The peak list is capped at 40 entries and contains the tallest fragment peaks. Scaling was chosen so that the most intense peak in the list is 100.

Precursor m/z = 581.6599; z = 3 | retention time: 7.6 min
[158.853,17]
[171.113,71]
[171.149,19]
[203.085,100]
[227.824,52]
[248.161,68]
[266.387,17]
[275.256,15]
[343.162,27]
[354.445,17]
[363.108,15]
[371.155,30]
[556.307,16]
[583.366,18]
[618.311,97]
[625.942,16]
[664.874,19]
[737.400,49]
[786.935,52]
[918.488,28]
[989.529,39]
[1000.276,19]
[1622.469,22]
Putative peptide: AVVENIKATAKPASDTK
Confidence in the match: 90%
Molecular formula: C75H131N21O26; Cleavages seen: 6 of 16; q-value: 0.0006; Neutral mass: 1741.958 Da
Explained peaks: b2 = 171.113, y2 = 248.161, internal VEN = 343.162, internal PASD = 371.155, y6 = 618.311, y14^2 = 737.400, y15^2 = 786.935, y9 = 918.488, y10 = 989.529

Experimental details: Digested with trypsin. The instrument was Orbitrap Exploris 240.